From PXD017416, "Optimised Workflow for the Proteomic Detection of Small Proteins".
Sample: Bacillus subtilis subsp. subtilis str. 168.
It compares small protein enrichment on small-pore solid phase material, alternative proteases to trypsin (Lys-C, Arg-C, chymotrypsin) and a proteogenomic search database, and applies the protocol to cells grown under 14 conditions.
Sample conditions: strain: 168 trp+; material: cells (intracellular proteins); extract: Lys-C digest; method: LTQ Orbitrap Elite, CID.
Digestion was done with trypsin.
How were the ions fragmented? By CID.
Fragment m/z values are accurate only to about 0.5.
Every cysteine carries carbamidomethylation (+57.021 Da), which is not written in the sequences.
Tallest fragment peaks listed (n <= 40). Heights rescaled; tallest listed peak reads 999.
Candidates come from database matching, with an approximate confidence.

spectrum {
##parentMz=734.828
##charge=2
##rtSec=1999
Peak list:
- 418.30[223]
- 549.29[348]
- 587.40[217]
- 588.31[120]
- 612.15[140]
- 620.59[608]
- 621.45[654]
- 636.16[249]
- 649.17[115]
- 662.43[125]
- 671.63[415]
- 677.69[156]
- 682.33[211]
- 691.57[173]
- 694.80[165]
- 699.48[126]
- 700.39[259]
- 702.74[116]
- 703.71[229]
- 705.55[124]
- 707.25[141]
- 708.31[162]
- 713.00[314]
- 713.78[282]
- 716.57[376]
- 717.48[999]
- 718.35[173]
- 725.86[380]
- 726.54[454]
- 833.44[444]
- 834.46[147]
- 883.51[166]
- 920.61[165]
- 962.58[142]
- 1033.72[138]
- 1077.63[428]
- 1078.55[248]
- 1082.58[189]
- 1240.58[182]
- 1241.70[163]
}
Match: N(+0.98)LYDEVNADESAK
Assignment confidence: medium
Precursor neutral mass: 1467.641 Da
Annotation: y6 or y11(2+) at 620.59, y8 at 833.44, y10 at 1077.63, precursor-18(2+) at 725.86, y5 at 549.29, b5 at 636.16, y10 iso1 at 1078.55, y11 at 1240.58, b8 at 920.61, y11 iso1 at 1241.70, y12(2+) at 677.69, y8 iso1 at 834.46, y9 at 962.58